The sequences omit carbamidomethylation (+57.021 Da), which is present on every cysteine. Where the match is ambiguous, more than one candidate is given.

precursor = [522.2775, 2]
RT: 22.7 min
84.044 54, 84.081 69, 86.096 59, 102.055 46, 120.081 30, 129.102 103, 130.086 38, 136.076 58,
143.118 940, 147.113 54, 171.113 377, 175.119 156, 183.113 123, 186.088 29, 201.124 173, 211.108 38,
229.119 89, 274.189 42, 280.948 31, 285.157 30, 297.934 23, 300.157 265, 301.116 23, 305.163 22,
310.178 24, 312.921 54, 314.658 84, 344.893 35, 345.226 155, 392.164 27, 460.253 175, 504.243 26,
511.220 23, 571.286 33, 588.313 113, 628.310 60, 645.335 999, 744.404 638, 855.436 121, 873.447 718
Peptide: AVEVGQDAVR, 0.99
PTMs: none; Elemental formula: C43H74N14O16; Error: -0.3 ppm; Bond coverage: 8 of 9; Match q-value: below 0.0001; Neutral mass: 1042.540 Da; Stretches of unproven order: A1-V2
Assignments: [(84.044, "E-H2O immonium"), (102.055, "E immonium"), (143.118, "a2"), (171.113, "b2"), (175.119, "y1"), (186.088, "int GQ"), (201.124, "int VE-CO"), (211.108, "int VE-H2O"), (229.119, "int VE"), (274.189, "y2"), (285.157, "int VGQ"), (300.157, "b3"), (301.116, "int GQD"), (314.658, "y6-NH3 2+"), (345.226, "y3"), (460.253, "y4"), (571.286, "y5-NH3"), (588.313, "y5"), (628.310, "y6-NH3"), (645.335, "y6"), (744.404, "y7"), (855.436, "y8-H2O"), (873.447, "y8")]

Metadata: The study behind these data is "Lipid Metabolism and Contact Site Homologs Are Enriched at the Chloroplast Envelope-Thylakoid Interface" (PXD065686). The material is from Lathyrus oleraceus. Conditions of this sample: material: chloroplast membrane fraction; extract: sucrose gradient membrane fraction, in-gel tryptic digest. The enzyme used for digestion was trypsin. The instrument used was Orbitrap Eclipse.